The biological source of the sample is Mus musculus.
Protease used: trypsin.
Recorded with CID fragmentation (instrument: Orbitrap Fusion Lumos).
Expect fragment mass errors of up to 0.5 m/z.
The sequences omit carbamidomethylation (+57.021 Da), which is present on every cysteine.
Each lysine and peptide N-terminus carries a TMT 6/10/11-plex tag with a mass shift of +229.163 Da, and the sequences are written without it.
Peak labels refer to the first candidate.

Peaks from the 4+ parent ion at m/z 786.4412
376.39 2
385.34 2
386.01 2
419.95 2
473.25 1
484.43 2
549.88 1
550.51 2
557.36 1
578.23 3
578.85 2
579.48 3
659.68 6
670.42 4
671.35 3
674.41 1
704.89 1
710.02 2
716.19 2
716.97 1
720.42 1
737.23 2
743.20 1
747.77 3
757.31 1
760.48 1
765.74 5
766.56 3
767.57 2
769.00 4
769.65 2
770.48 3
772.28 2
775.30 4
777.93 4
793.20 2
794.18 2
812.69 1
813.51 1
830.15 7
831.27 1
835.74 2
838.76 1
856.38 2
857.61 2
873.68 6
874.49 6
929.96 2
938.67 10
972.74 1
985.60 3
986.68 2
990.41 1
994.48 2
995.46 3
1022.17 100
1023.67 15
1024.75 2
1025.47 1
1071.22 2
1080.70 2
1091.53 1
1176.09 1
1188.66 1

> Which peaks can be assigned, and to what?
670.42 [b4]; 716.19 [y13^2]; 765.74 [y14^2]; 769.65 [b5]; 775.30 [y7-H2O]; 873.68 [y16^2]; 985.60 [b7]; 986.68 [b7+i]; 994.48 [y18^2]

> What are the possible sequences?
TLLLVSELGLESEVLPVRGDHPAAQNR
Estimated probability: 99%

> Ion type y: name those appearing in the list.
y13, y14, y16 and y18.